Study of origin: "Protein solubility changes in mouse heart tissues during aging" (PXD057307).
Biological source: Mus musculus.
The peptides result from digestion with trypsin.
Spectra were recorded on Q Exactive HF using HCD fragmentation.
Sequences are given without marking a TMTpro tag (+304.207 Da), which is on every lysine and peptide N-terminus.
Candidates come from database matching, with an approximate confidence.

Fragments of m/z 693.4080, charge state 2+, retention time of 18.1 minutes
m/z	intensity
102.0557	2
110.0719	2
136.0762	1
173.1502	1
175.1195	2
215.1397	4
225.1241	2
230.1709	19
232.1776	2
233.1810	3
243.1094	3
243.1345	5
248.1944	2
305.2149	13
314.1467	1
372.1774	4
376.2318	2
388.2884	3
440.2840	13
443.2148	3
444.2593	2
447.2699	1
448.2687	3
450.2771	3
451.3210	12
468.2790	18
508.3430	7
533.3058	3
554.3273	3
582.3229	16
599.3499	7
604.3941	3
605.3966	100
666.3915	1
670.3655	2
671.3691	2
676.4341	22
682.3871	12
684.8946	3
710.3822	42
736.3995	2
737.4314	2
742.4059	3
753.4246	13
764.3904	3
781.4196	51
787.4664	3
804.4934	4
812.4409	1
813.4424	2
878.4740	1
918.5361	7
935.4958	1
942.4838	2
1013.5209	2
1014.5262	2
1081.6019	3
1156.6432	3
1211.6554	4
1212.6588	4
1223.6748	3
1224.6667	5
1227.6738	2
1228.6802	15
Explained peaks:
- immonium Y, 136.0762
- internal NQ, 243.1094
- intact tag, 305.2149
- internal NQA, 314.1467
- a(1), 440.2840
- y(1), 451.3210
- b(1), 468.2790
- y(2), 508.3430
- a(2), 554.3273
- b(2), 582.3229
- y(3), 605.3966
- y(4), 676.4341
- a(3), 682.3871
- parent-NH3(2+), 684.8946
- b(3), 710.3822
- a(4), 753.4246
- b(4)-NH3, 764.3904
- b(4), 781.4196
- y(5)-NH3, 787.4664
- y(5), 804.4934
- b(5), 878.4740
- y(6), 918.5361
- b(6), 935.4958
Call: YNQAPGK (99%)
Modifications: only the fixed ones
Formula: C50[13C]14H102N12[15N]4O17
Monoisotopic mass: 1384.7960 Da
Precursor mass error: +3.9 ppm
Intensity explained: 72%
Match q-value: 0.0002
Taxon: Mus musculus